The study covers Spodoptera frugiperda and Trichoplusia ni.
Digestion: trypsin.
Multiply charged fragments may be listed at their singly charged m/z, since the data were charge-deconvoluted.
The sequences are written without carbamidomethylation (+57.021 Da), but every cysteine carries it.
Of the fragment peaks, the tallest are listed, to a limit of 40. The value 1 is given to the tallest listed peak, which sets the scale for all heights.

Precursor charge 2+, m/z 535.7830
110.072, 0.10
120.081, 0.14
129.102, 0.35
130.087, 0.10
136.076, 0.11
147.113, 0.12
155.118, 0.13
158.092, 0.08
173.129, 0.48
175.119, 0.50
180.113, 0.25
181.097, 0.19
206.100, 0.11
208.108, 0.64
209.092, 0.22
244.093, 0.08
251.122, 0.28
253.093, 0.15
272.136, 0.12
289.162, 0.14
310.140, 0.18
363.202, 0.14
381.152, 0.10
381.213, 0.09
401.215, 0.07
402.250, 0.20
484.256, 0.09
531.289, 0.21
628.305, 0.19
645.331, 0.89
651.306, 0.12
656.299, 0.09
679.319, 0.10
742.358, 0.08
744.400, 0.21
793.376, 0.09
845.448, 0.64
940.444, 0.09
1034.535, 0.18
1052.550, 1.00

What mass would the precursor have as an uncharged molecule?
Applying (m/z − 1.00728) × 2 yields 1069.551 Da.

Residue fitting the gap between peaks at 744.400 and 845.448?
With a residue mass of 101.048, threonine (T) matches the gap of 101.048.

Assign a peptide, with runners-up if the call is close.
QPTVNELNR (confidence 0.99)

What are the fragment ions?
158.092 (y1-NH3); 175.119 (y1); 208.108 (b2-H2O); 209.092 (b2-NH3); 244.093 (internal NE); 272.136 (y2-NH3); 289.162 (y2); 310.140 (b3-NH3); 402.250 (y3); 531.289 (y4); 628.305 (y5-NH3); 645.331 (y5); 651.306 (b6-H2O); 744.400 (y6); 845.448 (y7)

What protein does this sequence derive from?
Nucleolar protein 6 (LOC118273966, A0A9R0EEG6, Spodoptera frugiperda), residues 47 to 55; number of other genes with the same peptide: 2.